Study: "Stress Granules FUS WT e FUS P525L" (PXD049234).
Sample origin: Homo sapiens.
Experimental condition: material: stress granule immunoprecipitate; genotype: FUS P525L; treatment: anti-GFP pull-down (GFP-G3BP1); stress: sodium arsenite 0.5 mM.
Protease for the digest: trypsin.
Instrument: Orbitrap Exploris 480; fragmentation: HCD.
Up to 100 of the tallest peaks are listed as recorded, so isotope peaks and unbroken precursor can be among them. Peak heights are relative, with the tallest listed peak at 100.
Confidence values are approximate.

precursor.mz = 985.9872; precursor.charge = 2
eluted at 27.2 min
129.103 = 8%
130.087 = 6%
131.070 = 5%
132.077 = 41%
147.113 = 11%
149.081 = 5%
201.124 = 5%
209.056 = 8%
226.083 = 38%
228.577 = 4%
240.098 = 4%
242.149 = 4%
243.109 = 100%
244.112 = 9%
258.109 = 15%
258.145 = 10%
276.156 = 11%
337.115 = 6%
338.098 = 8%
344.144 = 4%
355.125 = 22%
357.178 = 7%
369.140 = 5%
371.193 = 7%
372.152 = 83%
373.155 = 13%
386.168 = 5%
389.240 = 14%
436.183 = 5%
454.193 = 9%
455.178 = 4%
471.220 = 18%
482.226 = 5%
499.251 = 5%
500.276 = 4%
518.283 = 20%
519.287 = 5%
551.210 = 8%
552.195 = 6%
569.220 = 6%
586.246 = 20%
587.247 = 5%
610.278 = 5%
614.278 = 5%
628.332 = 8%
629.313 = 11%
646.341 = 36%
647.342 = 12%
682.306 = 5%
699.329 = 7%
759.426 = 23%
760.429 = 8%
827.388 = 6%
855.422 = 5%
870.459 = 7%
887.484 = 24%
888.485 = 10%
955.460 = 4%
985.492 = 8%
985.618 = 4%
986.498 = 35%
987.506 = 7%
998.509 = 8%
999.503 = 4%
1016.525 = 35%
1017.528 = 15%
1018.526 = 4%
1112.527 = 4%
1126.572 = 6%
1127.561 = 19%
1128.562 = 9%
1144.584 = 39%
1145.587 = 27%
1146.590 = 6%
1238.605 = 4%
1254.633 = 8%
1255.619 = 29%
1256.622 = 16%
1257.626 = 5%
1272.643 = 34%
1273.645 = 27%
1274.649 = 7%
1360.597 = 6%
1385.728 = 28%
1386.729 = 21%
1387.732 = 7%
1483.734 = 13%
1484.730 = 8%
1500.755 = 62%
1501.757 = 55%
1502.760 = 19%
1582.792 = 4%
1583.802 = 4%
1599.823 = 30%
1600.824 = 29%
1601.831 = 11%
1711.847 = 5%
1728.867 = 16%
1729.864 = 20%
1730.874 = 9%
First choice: NQEVDLQQEQIQELEK
Match confidence: 99%
Mods: none; Molecular formula: C82H135N23O33; Mass error: +0.3 ppm; Share of listed intensity explained: 86%
Peak identities: 129.103 y1-H2O, 130.087 y1-NH3, 147.113 y1, 226.083 b2-NH3, 240.098 internal-QE-H2O, 242.149 internal-LQ, 243.109 b2, 244.112 b2 13C, 258.109 internal-QE, 258.145 y2-H2O, 276.156 y2, 344.144 internal-EVD, 355.125 b3-NH3, 357.178 internal-QEV, 371.193 internal-EQI, 372.152 b3, 373.155 b3 13C, 386.168 internal-QQE, 389.240 y3, 454.193 b4-NH3, 471.220 b4, 499.251 internal-LQQE, 500.276 y4-H2O, 518.283 y4, 519.287 y4 13C, 569.220 b5-NH3, 586.246 b5, 587.247 b5 13C, 628.332 y5-H2O, 629.313 y5-NH3, 646.341 y5, 647.342 y5 13C, 682.306 b6-NH3, 699.329 b6, 759.426 y6, 760.429 y6 13C, 827.388 b7, 870.459 y7-NH3, 887.484 y7, 888.485 y7 13C, 998.509 y8-H2O, 1016.525 y8, 1017.528 y8 13C, 1018.526 y8 13C2, 1126.572 y9-H2O, 1127.561 y9-NH3, 1128.562 y9-NH3 13C, 1144.584 y9, 1145.587 y9 13C, 1146.590 y9 13C2, 1254.633 y10-H2O, 1255.619 y10-NH3, 1256.622 y10-NH3 13C, 1257.626 y10-NH3 13C2, 1272.643 y10, 1273.645 y10 13C, 1274.649 y10 13C2, 1385.728 y11, 1386.729 y11 13C, 1387.732 y11 13C2, 1483.734 y12-NH3, 1484.730 y12-NH3 13C, 1500.755 y12, 1501.757 y12 13C, 1502.760 y12 13C2, 1582.792 y13-NH3, 1583.802 y13-NH3 13C, 1599.823 y13, 1600.824 y13 13C, 1601.831 y13 13C2, 1711.847 y14-NH3, 1728.867 y14, 1729.864 y14 13C, 1730.874 y14 13C2